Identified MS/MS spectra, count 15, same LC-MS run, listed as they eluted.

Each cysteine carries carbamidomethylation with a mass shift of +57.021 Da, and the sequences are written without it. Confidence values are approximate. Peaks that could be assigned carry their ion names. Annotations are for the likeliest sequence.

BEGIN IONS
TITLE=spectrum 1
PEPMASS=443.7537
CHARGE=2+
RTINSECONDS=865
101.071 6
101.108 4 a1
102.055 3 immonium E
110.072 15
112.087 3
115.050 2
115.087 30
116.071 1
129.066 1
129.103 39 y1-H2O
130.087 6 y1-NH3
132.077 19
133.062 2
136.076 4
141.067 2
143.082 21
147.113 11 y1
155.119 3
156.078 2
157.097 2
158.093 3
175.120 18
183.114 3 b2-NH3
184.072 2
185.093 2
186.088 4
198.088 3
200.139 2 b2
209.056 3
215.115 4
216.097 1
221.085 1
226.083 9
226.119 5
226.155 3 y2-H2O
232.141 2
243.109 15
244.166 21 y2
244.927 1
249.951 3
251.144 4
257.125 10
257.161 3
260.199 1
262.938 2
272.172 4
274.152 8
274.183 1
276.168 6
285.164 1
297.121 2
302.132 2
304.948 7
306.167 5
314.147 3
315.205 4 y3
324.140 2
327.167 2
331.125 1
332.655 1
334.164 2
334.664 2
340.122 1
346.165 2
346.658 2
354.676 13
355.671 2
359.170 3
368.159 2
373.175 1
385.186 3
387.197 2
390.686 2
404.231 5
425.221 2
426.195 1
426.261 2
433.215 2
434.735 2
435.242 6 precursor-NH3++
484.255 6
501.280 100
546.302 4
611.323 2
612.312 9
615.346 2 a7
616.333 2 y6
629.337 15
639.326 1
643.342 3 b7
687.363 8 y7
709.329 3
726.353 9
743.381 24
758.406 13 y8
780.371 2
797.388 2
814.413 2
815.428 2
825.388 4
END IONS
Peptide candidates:
- KAAATEAPK 0.90
Mass error: +1.0 ppm; Cleavages seen: 6 of 8; Measured neutral mass: 885.493 Da

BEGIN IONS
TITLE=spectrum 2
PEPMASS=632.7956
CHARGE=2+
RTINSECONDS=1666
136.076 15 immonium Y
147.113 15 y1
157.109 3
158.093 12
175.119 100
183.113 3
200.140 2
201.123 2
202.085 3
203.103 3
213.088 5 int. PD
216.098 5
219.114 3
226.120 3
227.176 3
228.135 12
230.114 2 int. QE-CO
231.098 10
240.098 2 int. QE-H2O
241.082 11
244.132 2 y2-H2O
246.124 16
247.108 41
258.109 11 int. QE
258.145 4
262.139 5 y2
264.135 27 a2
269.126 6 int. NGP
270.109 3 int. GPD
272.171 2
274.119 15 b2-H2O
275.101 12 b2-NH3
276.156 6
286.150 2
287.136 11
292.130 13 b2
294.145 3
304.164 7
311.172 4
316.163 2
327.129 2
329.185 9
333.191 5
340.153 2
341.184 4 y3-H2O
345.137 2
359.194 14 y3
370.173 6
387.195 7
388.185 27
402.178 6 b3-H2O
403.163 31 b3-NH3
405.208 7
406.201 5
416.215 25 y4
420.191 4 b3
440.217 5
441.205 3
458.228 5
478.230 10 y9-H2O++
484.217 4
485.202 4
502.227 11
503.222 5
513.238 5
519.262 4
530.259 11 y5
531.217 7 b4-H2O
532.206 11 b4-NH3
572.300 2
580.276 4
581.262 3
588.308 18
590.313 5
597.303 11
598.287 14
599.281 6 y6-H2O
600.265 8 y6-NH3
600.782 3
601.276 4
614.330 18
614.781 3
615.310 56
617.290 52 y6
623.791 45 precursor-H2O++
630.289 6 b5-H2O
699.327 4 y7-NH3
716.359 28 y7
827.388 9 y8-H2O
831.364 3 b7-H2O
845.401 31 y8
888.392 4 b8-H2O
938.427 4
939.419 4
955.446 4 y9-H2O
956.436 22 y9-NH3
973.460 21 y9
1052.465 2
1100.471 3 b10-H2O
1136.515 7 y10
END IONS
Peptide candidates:
- QYQEVSNGPDK 0.99
Mass error: +2.8 ppm; Cleavages seen: 10 of 10; Measured neutral mass: 1263.577 Da

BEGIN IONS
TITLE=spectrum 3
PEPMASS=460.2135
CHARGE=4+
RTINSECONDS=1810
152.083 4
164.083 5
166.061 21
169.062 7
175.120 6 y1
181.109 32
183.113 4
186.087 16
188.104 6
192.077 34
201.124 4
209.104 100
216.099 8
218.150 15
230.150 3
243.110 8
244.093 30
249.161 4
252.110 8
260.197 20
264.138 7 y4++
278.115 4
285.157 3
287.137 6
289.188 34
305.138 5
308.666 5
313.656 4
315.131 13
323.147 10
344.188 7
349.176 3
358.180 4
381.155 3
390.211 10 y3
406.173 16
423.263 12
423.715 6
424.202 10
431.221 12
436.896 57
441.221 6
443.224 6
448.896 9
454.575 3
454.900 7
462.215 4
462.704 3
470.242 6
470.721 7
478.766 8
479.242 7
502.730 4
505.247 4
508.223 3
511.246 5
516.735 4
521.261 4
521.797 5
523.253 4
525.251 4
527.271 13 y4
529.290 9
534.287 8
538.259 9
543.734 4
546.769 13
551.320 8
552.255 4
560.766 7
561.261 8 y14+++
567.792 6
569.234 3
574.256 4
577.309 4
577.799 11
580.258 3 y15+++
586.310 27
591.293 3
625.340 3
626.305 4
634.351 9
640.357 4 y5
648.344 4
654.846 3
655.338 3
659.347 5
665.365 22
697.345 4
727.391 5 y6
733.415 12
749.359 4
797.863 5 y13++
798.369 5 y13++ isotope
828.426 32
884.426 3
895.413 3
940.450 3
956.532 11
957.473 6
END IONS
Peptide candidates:
- VGSGCDRDTYSLHSQR 0.90
Mass error: +4.1 ppm; Cleavages seen: 8 of 15; Measured neutral mass: 1836.825 Da
Probably mixed in: AHNTKYNQYLK, charge 3, m/z 460.58; its peaks: 209.104 = b2, 260.197 = y2, 323.147 = b3, 423.263 = y3, 551.320 = y4, 665.365 = y5, 828.426 = y6, 956.532 = y7

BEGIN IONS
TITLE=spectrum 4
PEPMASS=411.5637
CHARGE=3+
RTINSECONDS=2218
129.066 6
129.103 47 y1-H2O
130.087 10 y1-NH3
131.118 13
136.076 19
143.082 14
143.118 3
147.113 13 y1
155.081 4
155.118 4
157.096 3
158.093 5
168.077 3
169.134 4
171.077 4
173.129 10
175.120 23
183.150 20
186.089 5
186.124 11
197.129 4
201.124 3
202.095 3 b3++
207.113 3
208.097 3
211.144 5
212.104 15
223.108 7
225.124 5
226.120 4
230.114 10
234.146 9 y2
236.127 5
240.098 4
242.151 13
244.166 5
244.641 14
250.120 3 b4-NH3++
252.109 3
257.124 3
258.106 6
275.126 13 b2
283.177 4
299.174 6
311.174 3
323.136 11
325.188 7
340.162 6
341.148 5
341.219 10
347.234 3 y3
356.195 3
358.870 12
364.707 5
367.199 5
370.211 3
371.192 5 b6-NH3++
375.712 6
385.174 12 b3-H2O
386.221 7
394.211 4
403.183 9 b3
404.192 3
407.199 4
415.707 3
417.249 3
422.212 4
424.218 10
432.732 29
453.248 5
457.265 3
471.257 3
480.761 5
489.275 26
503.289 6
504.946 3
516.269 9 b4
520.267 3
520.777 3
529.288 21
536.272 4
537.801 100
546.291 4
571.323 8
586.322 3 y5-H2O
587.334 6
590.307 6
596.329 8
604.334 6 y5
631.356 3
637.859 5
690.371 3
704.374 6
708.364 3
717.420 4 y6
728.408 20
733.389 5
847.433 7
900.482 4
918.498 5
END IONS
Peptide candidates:
- HHQILEQISK 0.90
Mass error: +1.6 ppm; Cleavages seen: 7 of 9; Measured neutral mass: 1231.669 Da

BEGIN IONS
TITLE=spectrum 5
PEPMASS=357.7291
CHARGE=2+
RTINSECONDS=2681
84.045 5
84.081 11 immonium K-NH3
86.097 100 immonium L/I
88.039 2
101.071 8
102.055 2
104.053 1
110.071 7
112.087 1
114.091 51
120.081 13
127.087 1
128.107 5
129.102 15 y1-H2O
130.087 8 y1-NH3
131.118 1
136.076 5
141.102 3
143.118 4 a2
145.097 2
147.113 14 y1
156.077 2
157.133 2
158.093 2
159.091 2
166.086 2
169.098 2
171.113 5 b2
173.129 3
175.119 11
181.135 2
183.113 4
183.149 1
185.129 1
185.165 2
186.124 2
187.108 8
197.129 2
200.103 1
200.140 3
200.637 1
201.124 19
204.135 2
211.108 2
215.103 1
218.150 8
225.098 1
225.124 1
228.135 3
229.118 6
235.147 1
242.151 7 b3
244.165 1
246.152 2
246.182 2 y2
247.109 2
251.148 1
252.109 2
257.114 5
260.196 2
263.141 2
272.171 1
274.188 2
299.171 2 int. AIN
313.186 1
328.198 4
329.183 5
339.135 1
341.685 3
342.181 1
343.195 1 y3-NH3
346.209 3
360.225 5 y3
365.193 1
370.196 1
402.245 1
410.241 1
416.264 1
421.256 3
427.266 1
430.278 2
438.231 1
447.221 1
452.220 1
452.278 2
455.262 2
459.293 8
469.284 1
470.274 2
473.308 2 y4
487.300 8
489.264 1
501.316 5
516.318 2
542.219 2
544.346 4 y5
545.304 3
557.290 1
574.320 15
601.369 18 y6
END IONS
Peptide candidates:
- LGAINVK 0.99
Mass error: +0.1 ppm; Cleavages seen: 6 of 6; Measured neutral mass: 713.444 Da

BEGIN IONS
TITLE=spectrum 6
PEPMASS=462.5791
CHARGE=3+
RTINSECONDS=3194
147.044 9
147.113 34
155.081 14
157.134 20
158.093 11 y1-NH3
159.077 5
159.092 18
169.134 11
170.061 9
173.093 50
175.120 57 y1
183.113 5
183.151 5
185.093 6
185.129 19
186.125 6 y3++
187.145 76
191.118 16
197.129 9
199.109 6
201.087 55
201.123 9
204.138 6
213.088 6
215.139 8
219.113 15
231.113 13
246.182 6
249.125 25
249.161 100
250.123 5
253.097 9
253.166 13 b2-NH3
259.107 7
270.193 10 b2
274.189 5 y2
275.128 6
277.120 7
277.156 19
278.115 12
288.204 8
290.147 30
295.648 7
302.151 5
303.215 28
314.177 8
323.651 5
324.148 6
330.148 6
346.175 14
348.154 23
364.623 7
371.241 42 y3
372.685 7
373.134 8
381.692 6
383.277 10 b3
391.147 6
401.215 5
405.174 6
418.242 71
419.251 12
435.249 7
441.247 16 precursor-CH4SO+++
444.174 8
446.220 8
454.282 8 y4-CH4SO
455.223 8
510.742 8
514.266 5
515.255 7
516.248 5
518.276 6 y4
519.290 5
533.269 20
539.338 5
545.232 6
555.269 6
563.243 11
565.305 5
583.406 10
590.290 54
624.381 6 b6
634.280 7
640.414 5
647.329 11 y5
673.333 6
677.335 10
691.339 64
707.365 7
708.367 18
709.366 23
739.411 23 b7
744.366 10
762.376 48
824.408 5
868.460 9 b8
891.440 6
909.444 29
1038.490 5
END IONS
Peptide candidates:
- IRLPSGDEM(ox)PVR 0.90
Mass error: +1.6 ppm; Cleavages seen: 8 of 11; Measured neutral mass: 1384.715 Da

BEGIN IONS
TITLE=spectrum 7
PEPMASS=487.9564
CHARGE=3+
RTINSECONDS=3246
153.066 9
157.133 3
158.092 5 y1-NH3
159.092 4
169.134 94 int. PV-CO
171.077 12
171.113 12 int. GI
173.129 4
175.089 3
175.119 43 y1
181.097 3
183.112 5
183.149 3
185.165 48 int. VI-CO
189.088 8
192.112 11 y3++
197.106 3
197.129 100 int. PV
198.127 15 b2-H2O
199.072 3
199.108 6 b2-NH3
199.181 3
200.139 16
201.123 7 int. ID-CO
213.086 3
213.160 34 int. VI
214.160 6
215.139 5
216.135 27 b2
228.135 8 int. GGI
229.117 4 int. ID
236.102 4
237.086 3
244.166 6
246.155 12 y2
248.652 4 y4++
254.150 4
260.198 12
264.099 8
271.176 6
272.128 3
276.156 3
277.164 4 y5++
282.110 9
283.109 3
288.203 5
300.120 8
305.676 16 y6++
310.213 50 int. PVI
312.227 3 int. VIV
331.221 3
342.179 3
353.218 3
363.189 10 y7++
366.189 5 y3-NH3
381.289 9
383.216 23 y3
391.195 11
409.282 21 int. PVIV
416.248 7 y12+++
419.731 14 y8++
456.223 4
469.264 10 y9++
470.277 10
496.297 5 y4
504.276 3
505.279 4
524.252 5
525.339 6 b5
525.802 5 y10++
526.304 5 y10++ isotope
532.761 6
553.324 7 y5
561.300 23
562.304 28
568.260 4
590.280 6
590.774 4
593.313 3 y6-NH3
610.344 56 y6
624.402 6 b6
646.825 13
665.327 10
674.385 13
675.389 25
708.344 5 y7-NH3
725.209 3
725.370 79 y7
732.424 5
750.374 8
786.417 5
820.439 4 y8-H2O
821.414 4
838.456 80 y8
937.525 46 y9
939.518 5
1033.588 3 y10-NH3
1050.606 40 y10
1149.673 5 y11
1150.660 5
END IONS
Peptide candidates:
- SKPVIVIDGGIHAR 0.99
Mass error: +0.7 ppm; Cleavages seen: 12 of 13; Measured neutral mass: 1460.847 Da

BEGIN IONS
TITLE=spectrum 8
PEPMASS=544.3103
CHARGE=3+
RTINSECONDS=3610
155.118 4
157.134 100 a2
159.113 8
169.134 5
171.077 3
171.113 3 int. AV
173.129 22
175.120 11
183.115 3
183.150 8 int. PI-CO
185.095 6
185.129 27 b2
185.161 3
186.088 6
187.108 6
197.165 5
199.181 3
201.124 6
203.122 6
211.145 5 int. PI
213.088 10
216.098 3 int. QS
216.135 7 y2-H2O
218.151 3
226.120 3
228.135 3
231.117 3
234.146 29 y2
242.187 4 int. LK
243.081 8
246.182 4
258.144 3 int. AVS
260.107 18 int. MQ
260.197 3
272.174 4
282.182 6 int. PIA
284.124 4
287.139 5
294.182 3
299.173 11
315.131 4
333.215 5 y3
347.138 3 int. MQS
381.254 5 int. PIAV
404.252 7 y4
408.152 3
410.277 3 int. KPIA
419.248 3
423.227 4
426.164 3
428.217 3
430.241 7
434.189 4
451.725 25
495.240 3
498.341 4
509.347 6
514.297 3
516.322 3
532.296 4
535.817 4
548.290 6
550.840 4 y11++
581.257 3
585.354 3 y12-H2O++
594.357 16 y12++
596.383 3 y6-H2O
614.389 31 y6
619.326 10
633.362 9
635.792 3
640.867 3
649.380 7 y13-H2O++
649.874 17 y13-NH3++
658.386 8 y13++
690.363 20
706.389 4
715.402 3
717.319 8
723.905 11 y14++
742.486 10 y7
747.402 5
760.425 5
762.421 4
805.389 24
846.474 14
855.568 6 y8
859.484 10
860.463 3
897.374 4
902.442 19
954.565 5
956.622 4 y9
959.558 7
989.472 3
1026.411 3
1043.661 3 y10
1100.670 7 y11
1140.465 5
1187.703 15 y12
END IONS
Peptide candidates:
- AIMQSGSTLKPIAVSK 0.99
Mass error: -2.0 ppm; Cleavages seen: 12 of 15; Measured neutral mass: 1629.909 Da
Probably mixed in: VSPDAAEMLR, charge 2, m/z 544.77; its peaks: 175.120 = y1, 187.108 = b2, 419.248 = y3, 548.290 = y4, 619.326 = y5, 690.363 = y6, 805.389 = y7, 902.442 = y8, 989.472 = y9

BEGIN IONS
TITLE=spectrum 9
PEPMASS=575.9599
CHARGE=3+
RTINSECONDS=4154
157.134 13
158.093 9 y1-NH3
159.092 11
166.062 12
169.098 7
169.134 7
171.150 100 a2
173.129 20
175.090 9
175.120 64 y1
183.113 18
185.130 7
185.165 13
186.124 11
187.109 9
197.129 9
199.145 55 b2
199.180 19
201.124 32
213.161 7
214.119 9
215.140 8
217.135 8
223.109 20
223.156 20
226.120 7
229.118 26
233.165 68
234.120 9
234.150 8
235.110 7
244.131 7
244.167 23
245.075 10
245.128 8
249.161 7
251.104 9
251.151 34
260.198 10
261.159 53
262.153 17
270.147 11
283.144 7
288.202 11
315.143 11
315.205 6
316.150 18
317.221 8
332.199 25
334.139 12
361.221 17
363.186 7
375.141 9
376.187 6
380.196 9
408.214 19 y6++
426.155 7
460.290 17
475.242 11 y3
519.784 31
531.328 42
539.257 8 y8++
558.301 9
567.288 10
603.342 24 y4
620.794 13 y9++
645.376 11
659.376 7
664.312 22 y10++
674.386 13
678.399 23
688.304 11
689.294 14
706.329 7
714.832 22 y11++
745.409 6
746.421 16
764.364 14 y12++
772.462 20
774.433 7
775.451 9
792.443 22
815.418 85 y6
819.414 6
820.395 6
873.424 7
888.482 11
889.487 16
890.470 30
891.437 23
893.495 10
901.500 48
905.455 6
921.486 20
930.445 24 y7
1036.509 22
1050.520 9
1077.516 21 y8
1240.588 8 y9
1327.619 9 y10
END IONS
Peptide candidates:
- VVVTSYFDPDKYHR 0.99
Mass error: +3.3 ppm; Cleavages seen: 10 of 13; Measured neutral mass: 1724.858 Da
Probably mixed in: LDENFAVVSR, charge 2, m/z 575.30; its peaks: 229.118 = b2, 262.153 = y2, 361.221 = y3, 460.290 = y4, 531.328 = y5, 678.399 = y6, 792.443 = y7, 921.486 = y8, 1036.509 = y9

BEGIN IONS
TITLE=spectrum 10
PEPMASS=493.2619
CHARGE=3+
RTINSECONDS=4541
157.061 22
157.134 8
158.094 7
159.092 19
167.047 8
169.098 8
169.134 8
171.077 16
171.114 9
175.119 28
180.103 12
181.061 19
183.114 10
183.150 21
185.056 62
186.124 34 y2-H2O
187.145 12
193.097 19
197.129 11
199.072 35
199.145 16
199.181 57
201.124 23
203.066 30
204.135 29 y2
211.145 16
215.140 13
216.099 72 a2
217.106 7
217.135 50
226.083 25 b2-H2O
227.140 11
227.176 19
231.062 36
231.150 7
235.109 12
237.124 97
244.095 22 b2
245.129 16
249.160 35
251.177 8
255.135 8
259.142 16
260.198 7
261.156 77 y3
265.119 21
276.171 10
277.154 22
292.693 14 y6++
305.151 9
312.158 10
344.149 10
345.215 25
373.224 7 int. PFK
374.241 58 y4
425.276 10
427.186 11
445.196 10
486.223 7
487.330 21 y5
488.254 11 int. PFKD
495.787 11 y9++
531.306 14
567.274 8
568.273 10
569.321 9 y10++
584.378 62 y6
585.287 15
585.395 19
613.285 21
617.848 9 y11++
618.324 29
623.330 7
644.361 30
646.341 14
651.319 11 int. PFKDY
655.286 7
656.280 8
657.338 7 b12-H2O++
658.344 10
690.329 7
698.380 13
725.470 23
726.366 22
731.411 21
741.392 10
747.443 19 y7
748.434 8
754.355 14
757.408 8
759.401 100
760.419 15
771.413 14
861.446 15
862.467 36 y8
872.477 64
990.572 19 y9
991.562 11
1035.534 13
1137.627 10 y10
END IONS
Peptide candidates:
- NEPFKDYPLLGGK 0.99
Mass error: +1.8 ppm; Cleavages seen: 10 of 12; Measured neutral mass: 1476.764 Da

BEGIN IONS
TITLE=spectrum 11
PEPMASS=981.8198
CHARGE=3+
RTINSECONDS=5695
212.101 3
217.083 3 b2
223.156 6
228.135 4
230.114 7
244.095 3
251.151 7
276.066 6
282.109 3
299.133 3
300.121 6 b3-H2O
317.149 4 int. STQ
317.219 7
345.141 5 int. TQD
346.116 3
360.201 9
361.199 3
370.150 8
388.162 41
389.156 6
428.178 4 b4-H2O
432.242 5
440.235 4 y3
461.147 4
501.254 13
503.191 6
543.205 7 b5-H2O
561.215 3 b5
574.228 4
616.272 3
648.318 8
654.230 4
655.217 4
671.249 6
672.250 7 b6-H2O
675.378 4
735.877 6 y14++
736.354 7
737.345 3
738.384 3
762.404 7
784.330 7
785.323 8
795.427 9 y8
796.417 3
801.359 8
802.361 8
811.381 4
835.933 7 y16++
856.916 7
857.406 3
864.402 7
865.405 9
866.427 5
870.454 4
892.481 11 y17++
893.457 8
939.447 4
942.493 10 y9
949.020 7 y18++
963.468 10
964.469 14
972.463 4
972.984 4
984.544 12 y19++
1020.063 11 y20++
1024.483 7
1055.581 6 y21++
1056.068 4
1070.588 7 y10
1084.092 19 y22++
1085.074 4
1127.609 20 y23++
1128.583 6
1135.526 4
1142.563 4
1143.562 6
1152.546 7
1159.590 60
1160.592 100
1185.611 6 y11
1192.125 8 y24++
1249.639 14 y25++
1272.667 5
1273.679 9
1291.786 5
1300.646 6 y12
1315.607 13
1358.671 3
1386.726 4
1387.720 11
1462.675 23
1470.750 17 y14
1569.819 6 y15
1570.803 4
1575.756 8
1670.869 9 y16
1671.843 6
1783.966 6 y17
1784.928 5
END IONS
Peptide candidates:
- ESTQDESGAAAILTVGLDDKFGGAAVQHR 0.99
Mass error: +0.2 ppm; Cleavages seen: 19 of 28; Measured neutral mass: 2942.438 Da
Probably mixed in: GQCDLNIPVVQNFDANR, charge 2, m/z 980.47; its peaks: 360.201 = y3, 461.147 = b4, 574.228 = b5, 801.359 = b7, 864.402 = y7, 963.468 = y8, 1159.590 = y10, 1272.667 = y11, 1386.726 = y12

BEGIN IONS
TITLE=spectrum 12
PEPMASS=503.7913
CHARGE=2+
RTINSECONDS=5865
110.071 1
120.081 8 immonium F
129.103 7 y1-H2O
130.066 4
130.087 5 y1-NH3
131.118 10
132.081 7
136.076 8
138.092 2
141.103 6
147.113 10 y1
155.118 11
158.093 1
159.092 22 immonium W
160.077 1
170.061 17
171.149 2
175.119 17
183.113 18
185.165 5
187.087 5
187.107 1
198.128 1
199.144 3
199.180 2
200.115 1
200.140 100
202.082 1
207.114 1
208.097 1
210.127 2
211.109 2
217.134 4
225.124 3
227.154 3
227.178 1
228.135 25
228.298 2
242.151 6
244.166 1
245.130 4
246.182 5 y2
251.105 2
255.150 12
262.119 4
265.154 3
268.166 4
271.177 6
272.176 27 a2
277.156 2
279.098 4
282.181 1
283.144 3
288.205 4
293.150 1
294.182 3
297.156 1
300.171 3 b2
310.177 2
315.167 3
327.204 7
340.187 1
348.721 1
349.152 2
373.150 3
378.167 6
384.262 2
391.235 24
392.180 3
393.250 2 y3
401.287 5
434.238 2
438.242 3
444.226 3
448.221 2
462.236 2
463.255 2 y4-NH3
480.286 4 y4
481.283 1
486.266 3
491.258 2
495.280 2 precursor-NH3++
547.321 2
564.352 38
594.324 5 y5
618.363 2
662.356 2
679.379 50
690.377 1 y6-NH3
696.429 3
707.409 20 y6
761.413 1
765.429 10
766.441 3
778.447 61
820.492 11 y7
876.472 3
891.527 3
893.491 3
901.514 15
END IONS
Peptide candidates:
- WILNSFVK 0.99
Mass error: +3.3 ppm; Cleavages seen: 7 of 7; Measured neutral mass: 1005.568 Da
Probably mixed in: NLVDYLIR, charge 2, m/z 503.29; its peaks: 175.119 = y1, 228.135 = b2, 288.205 = y2, 327.204 = b3, 401.287 = y3, 564.352 = y4, 679.379 = y5, 778.447 = y6, 891.527 = y7

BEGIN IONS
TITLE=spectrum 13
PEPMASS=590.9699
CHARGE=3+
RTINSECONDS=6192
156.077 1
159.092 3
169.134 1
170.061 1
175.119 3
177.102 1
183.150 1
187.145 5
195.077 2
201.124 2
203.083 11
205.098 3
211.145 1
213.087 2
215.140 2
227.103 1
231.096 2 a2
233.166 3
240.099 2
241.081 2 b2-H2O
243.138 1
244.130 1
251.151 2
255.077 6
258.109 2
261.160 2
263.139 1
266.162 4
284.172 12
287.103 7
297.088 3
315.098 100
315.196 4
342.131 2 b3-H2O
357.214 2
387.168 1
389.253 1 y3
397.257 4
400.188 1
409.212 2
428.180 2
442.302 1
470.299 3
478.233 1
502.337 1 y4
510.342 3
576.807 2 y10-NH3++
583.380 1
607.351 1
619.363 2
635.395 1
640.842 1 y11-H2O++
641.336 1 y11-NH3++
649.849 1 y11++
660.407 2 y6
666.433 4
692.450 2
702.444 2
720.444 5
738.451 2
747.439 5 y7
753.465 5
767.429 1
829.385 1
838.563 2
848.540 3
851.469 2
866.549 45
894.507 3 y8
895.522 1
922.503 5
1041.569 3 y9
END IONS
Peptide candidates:
- EETIEQFFSSALNKK 0.90
Mass error: +2.4 ppm; Cleavages seen: 7 of 14; Measured neutral mass: 1769.888 Da

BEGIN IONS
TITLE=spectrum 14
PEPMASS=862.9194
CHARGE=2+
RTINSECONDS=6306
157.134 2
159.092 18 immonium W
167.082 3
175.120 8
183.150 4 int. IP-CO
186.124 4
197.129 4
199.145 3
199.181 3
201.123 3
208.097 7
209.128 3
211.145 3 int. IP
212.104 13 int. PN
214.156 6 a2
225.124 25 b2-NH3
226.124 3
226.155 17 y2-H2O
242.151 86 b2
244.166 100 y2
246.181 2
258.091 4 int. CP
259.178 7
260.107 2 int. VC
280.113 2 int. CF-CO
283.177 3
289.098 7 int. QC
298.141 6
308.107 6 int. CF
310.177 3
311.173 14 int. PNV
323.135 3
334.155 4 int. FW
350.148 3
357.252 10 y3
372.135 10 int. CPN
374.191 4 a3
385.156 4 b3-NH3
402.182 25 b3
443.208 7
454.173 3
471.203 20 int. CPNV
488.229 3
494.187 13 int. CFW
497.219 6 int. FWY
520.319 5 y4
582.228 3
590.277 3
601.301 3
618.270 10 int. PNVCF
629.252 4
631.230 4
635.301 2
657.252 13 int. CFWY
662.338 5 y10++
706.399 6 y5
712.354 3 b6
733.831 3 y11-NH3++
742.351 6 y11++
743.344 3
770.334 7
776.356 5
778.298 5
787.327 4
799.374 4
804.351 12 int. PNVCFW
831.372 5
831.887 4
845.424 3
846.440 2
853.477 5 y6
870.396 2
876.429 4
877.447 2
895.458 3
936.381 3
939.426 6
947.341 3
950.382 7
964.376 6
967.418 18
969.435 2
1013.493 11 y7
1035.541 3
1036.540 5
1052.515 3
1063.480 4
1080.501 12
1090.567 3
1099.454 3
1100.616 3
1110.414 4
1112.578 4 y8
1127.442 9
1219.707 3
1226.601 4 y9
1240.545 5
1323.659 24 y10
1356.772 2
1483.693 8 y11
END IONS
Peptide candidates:
- LQCPNVCFWYIPK 0.99
Mass error: +1.6 ppm; Cleavages seen: 10 of 12; Measured neutral mass: 1723.824 Da

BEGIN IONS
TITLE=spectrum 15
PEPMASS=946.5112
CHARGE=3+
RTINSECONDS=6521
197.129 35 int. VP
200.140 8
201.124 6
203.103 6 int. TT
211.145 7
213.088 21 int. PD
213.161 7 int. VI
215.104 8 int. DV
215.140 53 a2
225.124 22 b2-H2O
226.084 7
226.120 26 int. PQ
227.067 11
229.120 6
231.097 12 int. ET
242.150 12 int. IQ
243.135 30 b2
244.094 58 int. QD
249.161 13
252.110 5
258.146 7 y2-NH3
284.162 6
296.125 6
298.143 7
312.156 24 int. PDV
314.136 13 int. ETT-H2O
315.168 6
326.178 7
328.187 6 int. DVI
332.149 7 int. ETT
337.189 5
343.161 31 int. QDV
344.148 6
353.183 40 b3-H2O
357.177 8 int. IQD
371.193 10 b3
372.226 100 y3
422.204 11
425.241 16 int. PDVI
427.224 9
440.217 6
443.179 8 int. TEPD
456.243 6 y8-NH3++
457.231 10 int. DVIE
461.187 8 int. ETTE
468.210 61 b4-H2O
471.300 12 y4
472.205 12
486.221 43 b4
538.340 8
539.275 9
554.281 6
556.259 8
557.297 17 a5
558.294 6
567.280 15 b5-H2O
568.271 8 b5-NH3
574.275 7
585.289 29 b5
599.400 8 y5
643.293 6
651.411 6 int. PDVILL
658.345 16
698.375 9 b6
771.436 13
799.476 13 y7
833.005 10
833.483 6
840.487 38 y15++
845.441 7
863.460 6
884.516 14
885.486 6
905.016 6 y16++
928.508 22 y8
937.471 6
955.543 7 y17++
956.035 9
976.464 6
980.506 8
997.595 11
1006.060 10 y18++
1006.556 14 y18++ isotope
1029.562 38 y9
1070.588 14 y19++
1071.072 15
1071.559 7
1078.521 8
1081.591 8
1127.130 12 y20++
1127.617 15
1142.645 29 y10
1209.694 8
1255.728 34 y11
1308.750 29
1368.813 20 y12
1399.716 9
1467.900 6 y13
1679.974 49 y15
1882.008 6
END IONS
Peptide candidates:
- EIQDVIETTEPDVILLTEAEKVPQK 0.99
Mass error: +5.6 ppm; Cleavages seen: 19 of 24; Measured neutral mass: 2836.512 Da

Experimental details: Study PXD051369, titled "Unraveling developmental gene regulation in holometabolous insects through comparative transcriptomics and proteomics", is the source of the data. The origin of the sample is Bombyx mori. Sample conditions: material: whole animal; time: pupa, day 3 post-pupation; stage: pupa. Proteolysis: trypsin. For these measurements the instrument was Orbitrap Exploris 480 and fragmentation was done by HCD.